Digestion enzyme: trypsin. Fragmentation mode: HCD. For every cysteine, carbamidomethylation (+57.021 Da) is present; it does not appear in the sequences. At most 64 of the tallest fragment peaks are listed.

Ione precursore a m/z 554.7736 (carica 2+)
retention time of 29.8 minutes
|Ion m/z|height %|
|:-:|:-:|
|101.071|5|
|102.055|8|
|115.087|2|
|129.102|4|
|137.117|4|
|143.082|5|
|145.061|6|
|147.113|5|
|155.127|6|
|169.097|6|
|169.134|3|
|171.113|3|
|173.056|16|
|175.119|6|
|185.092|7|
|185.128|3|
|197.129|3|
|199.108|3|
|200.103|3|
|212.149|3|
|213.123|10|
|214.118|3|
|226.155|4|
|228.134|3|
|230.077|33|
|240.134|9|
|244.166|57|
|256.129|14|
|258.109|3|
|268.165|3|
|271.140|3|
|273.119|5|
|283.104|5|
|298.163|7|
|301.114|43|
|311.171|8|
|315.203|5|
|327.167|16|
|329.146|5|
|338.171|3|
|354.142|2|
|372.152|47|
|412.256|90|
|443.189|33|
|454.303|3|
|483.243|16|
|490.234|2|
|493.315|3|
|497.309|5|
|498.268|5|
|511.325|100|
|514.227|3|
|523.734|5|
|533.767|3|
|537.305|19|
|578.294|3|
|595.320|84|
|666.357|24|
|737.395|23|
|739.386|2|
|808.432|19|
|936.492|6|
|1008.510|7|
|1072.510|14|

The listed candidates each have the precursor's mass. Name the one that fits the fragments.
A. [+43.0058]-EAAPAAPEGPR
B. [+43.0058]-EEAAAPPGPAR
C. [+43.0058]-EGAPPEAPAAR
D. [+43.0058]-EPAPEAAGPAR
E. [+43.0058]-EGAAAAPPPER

Answer: E
Totals of matched b and y ions: 3 for A, 3 for B, 6 for C, 3 for D and 14 for E.

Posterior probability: 99%
Marked peaks:
102.06: imm E
115.09: internal-AA-CO
143.08: internal-AA
145.06: a1
169.10: internal-AP
173.06: b1
175.12: y1
200.10: internal-GAA
214.12: internal-AAA
230.08: b2
240.13: internal-AAP
271.14: internal-GAAA
273.12: a3
283.10: b3-H2O
298.16: y5^2
301.11: b3
311.17: internal-AAAP
354.14: b4-H2O
372.15: b4
443.19: b5
498.27: y4
514.23: b6
578.29: y5-NH3
595.32: y5
666.36: y6
737.40: y7
808.43: y8
936.49: y10